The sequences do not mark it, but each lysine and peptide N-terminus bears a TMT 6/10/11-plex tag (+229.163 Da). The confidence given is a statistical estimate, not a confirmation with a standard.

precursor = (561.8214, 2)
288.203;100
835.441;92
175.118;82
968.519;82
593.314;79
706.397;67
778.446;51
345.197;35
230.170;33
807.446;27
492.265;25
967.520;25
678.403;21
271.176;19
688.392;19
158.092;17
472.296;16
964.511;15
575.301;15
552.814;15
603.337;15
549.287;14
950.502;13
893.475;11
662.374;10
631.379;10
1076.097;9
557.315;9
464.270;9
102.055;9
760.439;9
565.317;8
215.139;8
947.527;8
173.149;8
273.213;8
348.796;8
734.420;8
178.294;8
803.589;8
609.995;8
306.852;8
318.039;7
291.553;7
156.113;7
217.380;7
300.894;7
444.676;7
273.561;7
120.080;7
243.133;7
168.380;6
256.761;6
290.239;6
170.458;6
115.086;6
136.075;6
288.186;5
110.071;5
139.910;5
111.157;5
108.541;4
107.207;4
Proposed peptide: DFTLELR
Conf.: 99%
Modifications: only the fixed ones; Formula: C48[13C]4H84N11[15N]O15; Mass error: -0.1 ppm; Share of listed intensity explained: 65%; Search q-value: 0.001; Neutral mass: 1121.628 Da; Order not shown by the fragments: none
Interpreted peaks: 102.055 (imm(E)), 120.080 (imm(F)), 158.092 (y(1)-NH3), 175.118 (y(1)), 215.139 (internal TL), 230.170 (tag ion), 243.133 (internal LE), 271.176 (y(2)-NH3), 288.203 (y(2)), 345.197 (b(1)), 464.270 (a(2)), 492.265 (b(2)), 552.814 (p-H2O²⁺), 565.317 (a(3)), 575.301 (b(3)-H2O), 593.314 (b(3)), 631.379 (y(5)), 678.403 (a(4)), 688.392 (b(4)-H2O), 706.397 (b(4)), 760.439 (y(6)-H2O), 778.446 (y(6)), 807.446 (a(5)), 835.441 (b(5))

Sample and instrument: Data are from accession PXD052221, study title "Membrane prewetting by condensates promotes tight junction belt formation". Sample: Canis lupus familiaris. Experimental condition: strain: MDCK-II. Proteins were cut into peptides with trypsin. Data were collected on Orbitrap Fusion Lumos.